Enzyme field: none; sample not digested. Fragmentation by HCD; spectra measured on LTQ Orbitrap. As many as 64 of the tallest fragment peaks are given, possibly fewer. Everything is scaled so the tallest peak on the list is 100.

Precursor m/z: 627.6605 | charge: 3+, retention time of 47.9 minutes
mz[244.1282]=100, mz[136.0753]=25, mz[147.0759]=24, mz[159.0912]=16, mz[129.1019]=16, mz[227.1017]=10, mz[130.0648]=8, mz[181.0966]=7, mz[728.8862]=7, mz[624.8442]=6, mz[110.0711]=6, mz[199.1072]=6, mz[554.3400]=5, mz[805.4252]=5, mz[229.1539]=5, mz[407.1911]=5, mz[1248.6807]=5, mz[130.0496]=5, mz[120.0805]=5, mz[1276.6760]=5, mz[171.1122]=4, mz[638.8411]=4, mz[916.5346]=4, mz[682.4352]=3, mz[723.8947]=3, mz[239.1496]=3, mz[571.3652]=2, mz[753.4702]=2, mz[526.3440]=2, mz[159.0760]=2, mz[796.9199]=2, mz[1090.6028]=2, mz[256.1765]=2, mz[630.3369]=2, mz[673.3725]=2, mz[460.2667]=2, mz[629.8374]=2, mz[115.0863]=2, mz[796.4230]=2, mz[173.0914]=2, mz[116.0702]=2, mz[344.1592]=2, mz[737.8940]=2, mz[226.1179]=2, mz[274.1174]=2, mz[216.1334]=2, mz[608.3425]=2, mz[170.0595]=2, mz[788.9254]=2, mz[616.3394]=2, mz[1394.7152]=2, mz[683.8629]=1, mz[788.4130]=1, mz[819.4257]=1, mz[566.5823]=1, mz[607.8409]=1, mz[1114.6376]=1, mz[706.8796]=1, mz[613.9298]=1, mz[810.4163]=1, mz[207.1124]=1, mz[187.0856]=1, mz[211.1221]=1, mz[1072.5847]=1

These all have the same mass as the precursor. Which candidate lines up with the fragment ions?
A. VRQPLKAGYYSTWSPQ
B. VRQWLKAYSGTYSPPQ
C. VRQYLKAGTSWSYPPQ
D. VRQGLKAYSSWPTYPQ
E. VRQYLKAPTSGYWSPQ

D fits best.

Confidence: high
Peak assignments: y2 244.1282 | imm. Y 136.0753 | y1 147.0759 | imm. W 159.0912 | y2-17 227.1017 | int PT-18 181.0966 | b13-18^2 728.8862 | int PT 199.1072 | b5 554.3400 | y3 407.1911 | a11 1248.6807 | y1-17 130.0496 | b2-17^2 120.0805 | b11 1276.6760 | int GL 171.1122 | b11^2 638.8411 | b8 916.5346 | b6 682.4352 | b2-17 239.1496 | b7 753.4702 | a5 526.3440 | b10 1090.6028 | b2 256.1765 | b11-18^2 isotope 630.3369 | b11-18^2 629.8374 | b13^2 737.8940 | y2-18 226.1179 | int SW 274.1174 | b14^2 819.4257 | b14-18^2 810.4163 | b10-18 1072.5847